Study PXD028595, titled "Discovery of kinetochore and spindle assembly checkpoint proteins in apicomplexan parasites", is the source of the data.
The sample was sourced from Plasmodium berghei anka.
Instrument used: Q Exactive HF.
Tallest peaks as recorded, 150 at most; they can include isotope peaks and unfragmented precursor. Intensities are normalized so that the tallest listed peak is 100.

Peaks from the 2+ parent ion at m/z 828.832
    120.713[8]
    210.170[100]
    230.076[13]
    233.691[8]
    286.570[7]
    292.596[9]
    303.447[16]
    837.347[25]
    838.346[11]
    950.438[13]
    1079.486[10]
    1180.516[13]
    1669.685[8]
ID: no confident match